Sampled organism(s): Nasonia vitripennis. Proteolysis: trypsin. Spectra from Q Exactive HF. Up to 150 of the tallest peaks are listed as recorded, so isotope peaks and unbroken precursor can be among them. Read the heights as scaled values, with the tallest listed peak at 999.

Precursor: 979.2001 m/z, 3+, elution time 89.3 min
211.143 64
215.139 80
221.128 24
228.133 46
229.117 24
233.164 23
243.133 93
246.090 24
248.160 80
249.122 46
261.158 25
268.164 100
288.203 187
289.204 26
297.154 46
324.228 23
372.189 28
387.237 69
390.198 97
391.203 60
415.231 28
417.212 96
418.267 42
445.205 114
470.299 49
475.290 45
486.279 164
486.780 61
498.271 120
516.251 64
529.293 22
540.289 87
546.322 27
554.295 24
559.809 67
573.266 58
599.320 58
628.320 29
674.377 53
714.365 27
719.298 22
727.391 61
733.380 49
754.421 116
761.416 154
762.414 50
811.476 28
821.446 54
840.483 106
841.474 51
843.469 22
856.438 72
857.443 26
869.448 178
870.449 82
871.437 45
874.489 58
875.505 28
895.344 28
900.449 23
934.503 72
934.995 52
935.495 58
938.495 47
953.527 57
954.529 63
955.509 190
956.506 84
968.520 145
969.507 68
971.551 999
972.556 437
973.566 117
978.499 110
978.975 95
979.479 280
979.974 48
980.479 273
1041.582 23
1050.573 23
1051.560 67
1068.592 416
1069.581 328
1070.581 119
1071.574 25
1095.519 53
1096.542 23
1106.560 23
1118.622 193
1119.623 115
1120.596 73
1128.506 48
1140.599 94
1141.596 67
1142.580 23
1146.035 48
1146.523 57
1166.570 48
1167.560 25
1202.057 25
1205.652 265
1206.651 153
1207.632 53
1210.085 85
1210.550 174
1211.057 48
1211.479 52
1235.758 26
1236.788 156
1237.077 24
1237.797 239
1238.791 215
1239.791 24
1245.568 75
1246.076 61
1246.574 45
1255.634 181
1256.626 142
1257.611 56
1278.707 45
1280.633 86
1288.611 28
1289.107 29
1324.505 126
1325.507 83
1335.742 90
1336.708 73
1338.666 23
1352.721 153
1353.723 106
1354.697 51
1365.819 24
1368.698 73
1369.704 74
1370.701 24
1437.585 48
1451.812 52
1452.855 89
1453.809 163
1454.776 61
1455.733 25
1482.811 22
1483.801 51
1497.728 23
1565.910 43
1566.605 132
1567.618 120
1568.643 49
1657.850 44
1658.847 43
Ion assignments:
m/z 229.117: b2
m/z 248.160: y2
m/z 268.164: internal-PLG
m/z 324.228: internal-LPL
m/z 415.231: internal-PLGF
m/z 418.267: y4
m/z 470.299: b4
m/z 486.279: y9^2
m/z 486.780: y9^2 isotope
m/z 529.293: y5-NH3
m/z 546.322: y5
m/z 554.295: internal-PLSQQ
m/z 559.809: y10^2
m/z 674.377: y6
m/z 727.391: b6
m/z 761.416: y7
m/z 762.414: y7 isotope
m/z 856.438: b7
m/z 857.443: b7 isotope
m/z 874.489: y8
m/z 934.503: y17^2
m/z 938.495: b8-NH3
m/z 953.527: y9-H2O
m/z 954.529: y9-NH3
m/z 955.509: b8
m/z 956.506: b8 isotope
m/z 971.551: y9
m/z 972.556: y9 isotope
m/z 973.566: y9 2nd isotope
m/z 1050.573: b9-H2O
m/z 1051.560: b9-NH3
m/z 1068.592: b9
m/z 1118.622: y10
m/z 1119.623: y10 isotope
m/z 1205.652: y11
m/z 1206.651: y11 isotope
m/z 1278.707: b11
m/z 1335.742: b12
m/z 1352.721: y12
m/z 1353.723: y12 isotope
m/z 1482.811: b13
m/z 1657.850: y15
m/z 1658.847: y15 isotope
Best candidate: DLKLEQEVLPLGFTFSFPLSQQGLTK
Estimated probability: 99%
Modifications: none
Monoisotopic mass: 2934.5743 Da
Explained intensity: 39%
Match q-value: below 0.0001